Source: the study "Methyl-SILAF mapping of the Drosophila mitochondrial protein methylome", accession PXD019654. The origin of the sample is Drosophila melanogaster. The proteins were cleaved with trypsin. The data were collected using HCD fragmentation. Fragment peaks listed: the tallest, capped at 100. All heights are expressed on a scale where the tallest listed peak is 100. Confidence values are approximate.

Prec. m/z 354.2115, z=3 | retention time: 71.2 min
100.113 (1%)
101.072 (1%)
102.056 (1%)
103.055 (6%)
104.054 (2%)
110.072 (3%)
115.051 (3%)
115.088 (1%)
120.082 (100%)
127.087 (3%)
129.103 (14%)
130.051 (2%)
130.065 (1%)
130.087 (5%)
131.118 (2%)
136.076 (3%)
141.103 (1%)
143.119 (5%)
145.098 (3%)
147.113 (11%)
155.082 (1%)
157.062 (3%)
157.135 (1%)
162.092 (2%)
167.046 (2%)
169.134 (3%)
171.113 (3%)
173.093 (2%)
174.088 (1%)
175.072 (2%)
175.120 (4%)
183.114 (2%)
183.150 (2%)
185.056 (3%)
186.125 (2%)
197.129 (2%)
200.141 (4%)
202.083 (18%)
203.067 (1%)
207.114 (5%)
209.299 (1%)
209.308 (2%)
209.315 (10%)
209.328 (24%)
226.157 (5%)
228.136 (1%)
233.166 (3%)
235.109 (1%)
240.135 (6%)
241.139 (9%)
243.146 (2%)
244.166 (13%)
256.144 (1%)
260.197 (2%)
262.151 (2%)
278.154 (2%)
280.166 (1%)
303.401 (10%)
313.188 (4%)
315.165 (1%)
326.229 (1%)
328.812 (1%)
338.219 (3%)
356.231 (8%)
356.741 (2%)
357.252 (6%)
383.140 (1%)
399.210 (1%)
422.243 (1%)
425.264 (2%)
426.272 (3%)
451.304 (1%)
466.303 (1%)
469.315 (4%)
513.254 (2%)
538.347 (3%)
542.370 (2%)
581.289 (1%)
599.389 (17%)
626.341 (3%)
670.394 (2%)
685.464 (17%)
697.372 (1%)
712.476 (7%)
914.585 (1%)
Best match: FSNLGGKLPK
Confidence in the match: 99%
Other contenders: none close
PTMs: none | Formula: C49H81N13O13 | Precursor error: +4.7 ppm | Matched intensity: 47% | Backbone bonds with an ion: 7 of 9 | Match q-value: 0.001 | Taxon: Drosophila melanogaster | Measured neutral mass: 1059.613 Da | Order not fixed by the main ion series: F1-S2, G6-K7
Ion assignments:
- immonium F, 120.082
- y1-H2O, 129.103
- y1-NH3, 130.087
- y1, 147.113
- a2, 207.114
- y2-H2O, 226.157
- int(LGG), 228.136
- b2, 235.109
- int(GGK), 243.146
- y2, 244.166
- int(SNL), 315.165
- int(LGGK), 356.231
- y7++, 356.741
- y3, 357.252
- y5, 542.370
- y6, 599.389
- y7, 712.476